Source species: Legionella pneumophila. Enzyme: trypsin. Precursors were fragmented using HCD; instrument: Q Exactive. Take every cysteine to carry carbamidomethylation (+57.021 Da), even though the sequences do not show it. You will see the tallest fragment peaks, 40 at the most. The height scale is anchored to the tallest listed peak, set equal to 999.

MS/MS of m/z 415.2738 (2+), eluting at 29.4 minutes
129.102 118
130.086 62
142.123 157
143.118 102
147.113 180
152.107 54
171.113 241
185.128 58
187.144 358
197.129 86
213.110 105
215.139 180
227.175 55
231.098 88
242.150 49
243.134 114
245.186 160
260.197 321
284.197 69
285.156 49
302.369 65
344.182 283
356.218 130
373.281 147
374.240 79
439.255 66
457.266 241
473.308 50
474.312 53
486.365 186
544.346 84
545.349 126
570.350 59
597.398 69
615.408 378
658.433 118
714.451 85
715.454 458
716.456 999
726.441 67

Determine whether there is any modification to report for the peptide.
Nope.

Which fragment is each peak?
129.102 y_1-H2O; 130.086 y_1-NH3; 147.113 y_1; 187.144 a_2; 197.129 b_2-H2O; 215.139 b_2; 227.175 internal LL; 231.098 internal TE; 243.134 internal EL; 260.197 y_2; 344.182 b_3; 356.218 internal ELL; 373.281 y_3; 439.255 b_4-H2O; 457.266 b_4; 486.365 y_4; 570.350 b_5; 597.398 y_5-H2O; 615.408 y_5; 716.456 y_6

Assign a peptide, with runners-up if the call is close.
ITELLLK, 99%

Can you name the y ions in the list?
y1, y2, y3, y4, y5 and y6.

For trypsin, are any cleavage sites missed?
Zero missed sites.

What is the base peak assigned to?
You are looking at y_6 at m/z 716.456, which corresponds to the last 6 residues (TELLLK), charge 1+.

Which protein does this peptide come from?
Adenosine monophosphate-protein hydrolase SidD (sidD, Q5ZSQ2), residues 440 to 446.